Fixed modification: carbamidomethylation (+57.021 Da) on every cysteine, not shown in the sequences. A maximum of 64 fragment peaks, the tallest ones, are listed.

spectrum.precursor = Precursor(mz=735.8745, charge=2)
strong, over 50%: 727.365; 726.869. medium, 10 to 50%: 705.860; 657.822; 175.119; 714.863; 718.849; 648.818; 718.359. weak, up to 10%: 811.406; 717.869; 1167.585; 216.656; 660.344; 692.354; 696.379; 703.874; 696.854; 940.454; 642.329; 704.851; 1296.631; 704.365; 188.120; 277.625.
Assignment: PNNLTRDEARER (prob. 0.90)
Formula: C58H99N23O22; Precursor error: +0.6 ppm; Backbone bonds with an ion: 5 of 11; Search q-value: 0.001; Protein: Aminopeptidase N (FRAAL1858, Q0RPM3); Position in protein: 2-13; Taxon: Frankia alni
Peaks accounted for:
- 175.119: y(1)
- 642.329: y(5)-H2O
- 648.818: b(11)++
- 660.344: y(5)
- 696.379: b(6)
- 726.869: p-H2O++
- 727.365: p-NH3++
- 811.406: b(7)
- 940.454: b(8)
- 1167.585: b(10)
- 1296.631: b(11)

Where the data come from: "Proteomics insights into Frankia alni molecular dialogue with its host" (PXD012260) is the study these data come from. In terms of species, the sample is from Frankia alni ACN14a. Sample details: strain: ACN14a. The digesting enzyme was trypsin. Note that the instrument was Q Exactive.